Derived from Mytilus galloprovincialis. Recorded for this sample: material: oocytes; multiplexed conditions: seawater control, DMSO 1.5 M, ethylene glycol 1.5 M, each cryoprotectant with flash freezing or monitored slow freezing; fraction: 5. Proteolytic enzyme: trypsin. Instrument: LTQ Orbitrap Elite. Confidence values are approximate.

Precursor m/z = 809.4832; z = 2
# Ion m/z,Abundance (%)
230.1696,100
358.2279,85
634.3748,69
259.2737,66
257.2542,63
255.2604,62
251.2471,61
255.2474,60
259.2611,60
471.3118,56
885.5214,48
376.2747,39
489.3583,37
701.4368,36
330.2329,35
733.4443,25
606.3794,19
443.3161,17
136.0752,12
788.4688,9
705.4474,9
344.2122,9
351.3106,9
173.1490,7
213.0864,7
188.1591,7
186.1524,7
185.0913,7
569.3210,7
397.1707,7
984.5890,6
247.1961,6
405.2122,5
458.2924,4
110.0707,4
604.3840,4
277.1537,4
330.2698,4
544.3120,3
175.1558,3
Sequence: [+229.1629]-QIYVPSPDIK[+229.1629]
Confidence: 99%
Molecular formula: C70[13C]8H126N14[15N]2O20
Calculated monoisotopic mass: 1616.9543 Da
Bond coverage: 9 of 9
Protein match: AFG3 family protein (MGAL_10B040840, A0A8B6DJM9)
Residues: 454-463
Taxon: Mytilus galloprovincialis
Ion assignments: 230.1696: tag ion, 358.2279: b1, 634.3748: b3, 471.3118: b2, 885.5214: y6, 376.2747: y1, 489.3583: y2, 701.4368: y4, 330.2329: a1, 733.4443: b4, 606.3794: a3, 443.3161: a2, 136.0752: immonium Y, 788.4688: y5, 705.4474: a4, 213.0864: internal PD, 185.0913: internal PS, 397.1707: internal PSPD, 984.5890: y7, 604.3840: y3, 277.1537: internal IY